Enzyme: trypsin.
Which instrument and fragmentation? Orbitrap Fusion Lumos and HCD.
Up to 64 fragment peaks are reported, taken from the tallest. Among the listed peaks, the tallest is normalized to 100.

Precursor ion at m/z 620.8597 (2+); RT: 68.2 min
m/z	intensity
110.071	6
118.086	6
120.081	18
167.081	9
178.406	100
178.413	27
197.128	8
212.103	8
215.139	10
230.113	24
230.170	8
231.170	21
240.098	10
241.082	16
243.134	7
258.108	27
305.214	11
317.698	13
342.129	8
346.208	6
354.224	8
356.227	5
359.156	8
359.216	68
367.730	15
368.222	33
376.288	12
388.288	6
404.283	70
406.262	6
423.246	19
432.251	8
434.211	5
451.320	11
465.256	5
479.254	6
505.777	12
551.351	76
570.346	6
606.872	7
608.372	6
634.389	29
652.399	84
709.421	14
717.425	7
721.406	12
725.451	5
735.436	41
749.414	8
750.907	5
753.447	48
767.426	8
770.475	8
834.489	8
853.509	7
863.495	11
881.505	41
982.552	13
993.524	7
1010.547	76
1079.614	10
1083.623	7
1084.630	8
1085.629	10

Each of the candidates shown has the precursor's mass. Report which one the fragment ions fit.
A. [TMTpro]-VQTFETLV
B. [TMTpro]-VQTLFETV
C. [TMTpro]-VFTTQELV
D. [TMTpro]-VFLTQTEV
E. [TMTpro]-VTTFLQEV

Option: C; peptide: [TMTpro]-VFTTQELV. Matched b and y ions stand at 4 for A, 2 for B, 8 for C, 3 for D and 3 for E.

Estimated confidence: confident
Fragment matches: 118.086 y1; 231.170 y2; 404.283 b1; 551.351 b2; 652.399 b3; 753.447 b4; 881.505 b5; 1010.547 b6; 634.389 b3-18; 735.436 b4-18; 863.495 b5-18; 993.524 b6-17; 376.288 a1; 725.451 a4; 853.509 a5; 982.552 a6; 212.103 internal TQ-18; 215.139 internal EL-28; 230.113 internal TQ; 240.098 internal QE-18; 243.134 internal EL; 258.108 internal QE; 359.156 internal TQE; 120.081 F immonium; 305.214 tag ion